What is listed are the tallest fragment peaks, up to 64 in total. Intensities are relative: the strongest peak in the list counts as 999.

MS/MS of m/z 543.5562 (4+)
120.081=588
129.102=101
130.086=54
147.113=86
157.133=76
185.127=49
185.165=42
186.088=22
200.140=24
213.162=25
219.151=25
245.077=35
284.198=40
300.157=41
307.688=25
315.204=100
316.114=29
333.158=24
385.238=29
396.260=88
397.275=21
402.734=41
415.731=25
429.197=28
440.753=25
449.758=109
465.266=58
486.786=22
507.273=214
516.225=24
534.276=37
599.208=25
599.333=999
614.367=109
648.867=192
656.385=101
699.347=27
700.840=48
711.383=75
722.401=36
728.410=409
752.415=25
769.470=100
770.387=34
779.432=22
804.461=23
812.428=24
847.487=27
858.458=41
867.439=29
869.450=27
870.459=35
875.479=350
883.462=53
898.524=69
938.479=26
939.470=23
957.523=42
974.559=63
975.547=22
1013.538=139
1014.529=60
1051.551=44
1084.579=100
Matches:
  KGPIFANFVLADEINRAPAK (firm, 99%)
Mods: none
Calculated monoisotopic mass: 2170.1899 Da
Precursor mass error: +2.7 ppm
Matched intensity: 84%
Bonds covered: 12 of 19
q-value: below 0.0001
Taxon: Cellulophaga lytica
Residues whose order the peaks leave open: K1-I4, F5-A6, N15-A17, P18-A19
Ion assignments: 120.081 = F immonium | 129.102 = y1-H2O | 130.086 = y1-NH3 | 147.113 = y1 | 157.133 = internal LA-CO | 185.127 = internal LA | 185.165 = internal VL-CO | 186.088 = internal AN | 200.140 = y2-H2O | 213.162 = internal VL | 245.077 = internal DE | 284.198 = internal VLA | 300.157 = internal LAD | 307.688 = b6²⁺ | 315.204 = y3 | 316.114 = internal ADE | 333.158 = internal FAN | 385.238 = y7²⁺ | 396.260 = b4 | 429.197 = internal LADE | 440.753 = y8-H2O²⁺ | 449.758 = y8²⁺ | 507.273 = y9²⁺ | 534.276 = y10-NH3²⁺ | 599.333 = y11²⁺ | 614.367 = b6 | 648.867 = y12²⁺ | 656.385 = y6 | 711.383 = b7-NH3 | 722.401 = y13²⁺ | 728.410 = b7 | 769.470 = y7 | 779.432 = y14²⁺ | 847.487 = a8 | 858.458 = b8-NH3 | 875.479 = b8 | 957.523 = b9-NH3 | 1013.538 = y9 | 1084.579 = y10

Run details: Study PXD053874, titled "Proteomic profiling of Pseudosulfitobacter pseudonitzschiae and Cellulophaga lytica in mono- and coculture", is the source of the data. The study covers Cellulophaga lytica and Pseudosulfitobacter pseudonitzschiae. The sample: material: cells from agar colonies; medium: RMAR agar (1.2% agar). Cleaved with trypsin. Acquisition: HCD on Orbitrap Exploris 480.